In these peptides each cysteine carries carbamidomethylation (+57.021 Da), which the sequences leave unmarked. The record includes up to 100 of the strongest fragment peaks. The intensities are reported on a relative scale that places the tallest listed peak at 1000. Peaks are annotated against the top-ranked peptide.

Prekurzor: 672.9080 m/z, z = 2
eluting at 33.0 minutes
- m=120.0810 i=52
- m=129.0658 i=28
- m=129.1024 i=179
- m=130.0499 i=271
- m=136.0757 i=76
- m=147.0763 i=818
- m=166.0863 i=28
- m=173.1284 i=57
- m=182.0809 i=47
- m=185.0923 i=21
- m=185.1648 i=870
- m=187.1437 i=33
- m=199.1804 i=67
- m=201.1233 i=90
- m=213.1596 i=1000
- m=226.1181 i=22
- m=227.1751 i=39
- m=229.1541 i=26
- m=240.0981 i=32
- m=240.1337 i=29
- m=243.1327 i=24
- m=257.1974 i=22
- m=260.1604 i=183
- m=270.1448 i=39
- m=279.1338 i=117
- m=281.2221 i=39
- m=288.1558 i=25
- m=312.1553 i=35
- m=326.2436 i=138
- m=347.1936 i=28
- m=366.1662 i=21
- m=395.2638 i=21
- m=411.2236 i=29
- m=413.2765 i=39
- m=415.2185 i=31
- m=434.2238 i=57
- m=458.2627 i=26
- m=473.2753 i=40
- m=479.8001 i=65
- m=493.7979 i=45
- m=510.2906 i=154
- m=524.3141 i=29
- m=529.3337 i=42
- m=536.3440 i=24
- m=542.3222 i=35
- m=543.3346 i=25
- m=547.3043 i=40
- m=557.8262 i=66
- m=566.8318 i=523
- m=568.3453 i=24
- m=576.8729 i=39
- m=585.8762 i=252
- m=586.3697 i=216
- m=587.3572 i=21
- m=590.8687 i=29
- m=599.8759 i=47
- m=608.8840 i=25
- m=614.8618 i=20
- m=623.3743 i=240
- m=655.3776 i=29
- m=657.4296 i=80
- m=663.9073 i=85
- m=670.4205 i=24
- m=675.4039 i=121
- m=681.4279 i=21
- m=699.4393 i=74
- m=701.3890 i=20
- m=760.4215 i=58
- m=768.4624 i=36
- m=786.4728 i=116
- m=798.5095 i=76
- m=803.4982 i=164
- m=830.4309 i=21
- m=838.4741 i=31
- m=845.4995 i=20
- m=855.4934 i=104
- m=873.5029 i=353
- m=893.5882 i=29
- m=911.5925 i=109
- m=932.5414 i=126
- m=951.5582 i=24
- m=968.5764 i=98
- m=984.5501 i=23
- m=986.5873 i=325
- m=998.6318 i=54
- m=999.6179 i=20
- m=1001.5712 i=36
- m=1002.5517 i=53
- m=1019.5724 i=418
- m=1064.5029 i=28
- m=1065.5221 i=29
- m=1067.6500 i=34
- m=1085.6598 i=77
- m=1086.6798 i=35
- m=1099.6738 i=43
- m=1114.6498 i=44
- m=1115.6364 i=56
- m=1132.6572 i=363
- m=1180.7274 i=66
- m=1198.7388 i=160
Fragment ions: y1-18 129.0658; y1-17 130.0499; y1 147.0763; internal LS-28 173.1284; a2 185.1648; internal LL-28 199.1804; internal LS 201.1233; b2 213.1596; internal LL 227.1751; y2-17 243.1327; internal KK 257.1974; y2 260.1604; internal ISS-18 270.1448; internal ISS 288.1558; b3 326.2436; y3 347.1936; b4-18 395.2638; b4 413.2765; y4 434.2238; y8-17(2+) 458.2627; internal SEKK 473.2753; y9(2+) 510.2906; b5 542.3222; b10(2+) 543.3346; y5 547.3043; y10-18(2+) 557.8262; y10(2+) 566.8318; b11-18(2+) 590.8687; b11(2+) 599.8759; y11-17(2+) 614.8618; y11(2+) 623.3743; precursor-18(2+) 663.9073; y6 675.4039; y7-17 786.4728; b7 798.5095; y7 803.4982; b8-18 893.5882; b8 911.5925; y8 932.5414; b9 998.6318; y9-18 1001.5712; y9-17 1002.5517; y9 1019.5724; b10-18 1067.6500; b10 1085.6598; y10-18 1114.6498; y10-17 1115.6364; y10 1132.6572; b11-18 1180.7274; b11 1198.7388
Best hit: VLLSEKKISSIQ, probability 0.99
Mods: none
Formula: C60H109N15O19
Intensity explained: 70%
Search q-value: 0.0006
Taxon: Homo sapiens
Neutral mass: 1343.801 Da
Stretches of unproven order: none

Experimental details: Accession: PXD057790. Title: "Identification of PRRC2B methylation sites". Organism(s): Homo sapiens. Recorded for this sample: strain: HEK 293T; extract: chymotrypsin digest. Proteolytic enzyme: chymotrypsin. The measurements used Q Exactive as the mass spectrometer and HCD for fragmentation.